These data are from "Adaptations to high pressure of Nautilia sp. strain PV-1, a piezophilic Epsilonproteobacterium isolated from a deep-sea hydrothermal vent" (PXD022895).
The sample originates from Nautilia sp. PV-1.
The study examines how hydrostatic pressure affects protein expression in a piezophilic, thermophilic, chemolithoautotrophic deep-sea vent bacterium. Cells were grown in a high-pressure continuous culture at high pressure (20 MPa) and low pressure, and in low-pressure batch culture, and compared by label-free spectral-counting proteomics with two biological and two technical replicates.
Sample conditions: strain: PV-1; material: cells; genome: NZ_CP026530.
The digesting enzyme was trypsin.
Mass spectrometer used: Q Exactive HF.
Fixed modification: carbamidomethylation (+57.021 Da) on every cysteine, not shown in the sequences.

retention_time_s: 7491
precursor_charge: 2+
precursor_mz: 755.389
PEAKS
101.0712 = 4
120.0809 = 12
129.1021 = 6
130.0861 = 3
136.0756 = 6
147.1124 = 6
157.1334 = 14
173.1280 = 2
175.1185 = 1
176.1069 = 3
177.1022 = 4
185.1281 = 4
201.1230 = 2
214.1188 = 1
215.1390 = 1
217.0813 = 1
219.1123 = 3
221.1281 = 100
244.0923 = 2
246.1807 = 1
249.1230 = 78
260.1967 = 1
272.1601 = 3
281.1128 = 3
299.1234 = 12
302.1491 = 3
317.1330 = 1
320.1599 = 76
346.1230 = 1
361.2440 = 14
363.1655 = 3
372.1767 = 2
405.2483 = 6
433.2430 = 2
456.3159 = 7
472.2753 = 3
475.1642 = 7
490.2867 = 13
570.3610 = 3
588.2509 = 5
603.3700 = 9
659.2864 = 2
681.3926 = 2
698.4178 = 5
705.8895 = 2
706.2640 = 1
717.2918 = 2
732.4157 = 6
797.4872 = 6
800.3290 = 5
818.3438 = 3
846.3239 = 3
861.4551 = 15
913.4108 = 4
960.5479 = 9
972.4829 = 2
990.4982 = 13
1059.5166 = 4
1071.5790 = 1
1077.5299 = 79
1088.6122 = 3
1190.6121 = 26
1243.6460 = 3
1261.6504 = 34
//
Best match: TFAISQ(deam)EEIETLK - firm
Theoretical neutral mass: 1508.7610 Da
Explained intensity: 84%
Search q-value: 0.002
Neutral mass: 1508.763 Da
Order taken from the database: T1-F2
Matched peaks: {"221.1281": "a2", "1077.5299": "y9", "249.1230": "b2", "320.1599": "b3", "1261.6504": "y11", "1190.6121": "y10", "861.4551": "y7", "361.2440": "y3", "157.1334": "int(AI-CO)", "490.2867": "y4", "990.4982": "y8", "120.0809": "imm. F", "603.3700": "y5", "475.1642": "int(SQ(deam)EE)", "732.4157": "y6", "405.2483": "a4", "147.1124": "y1", "129.1021": "y1-H2O", "1059.5166": "y9-H2O", "185.1281": "int(AI)", "219.1123": "int(FA)", "302.1491": "b3-H2O", "472.2753": "y4-H2O", "130.0861": "y1-NH3", "272.1601": "int(AIS)", "1243.6460": "y11-H2O", "372.1767": "int(EEI)", "433.2430": "b4", "173.1280": "int(IS-CO)", "972.4829": "y8-H2O", "201.1230": "int(IS)", "215.1390": "int(TL)", "217.0813": "int(SQ(deam))", "260.1967": "y2", "346.1230": "int(SQ(deam)E)"}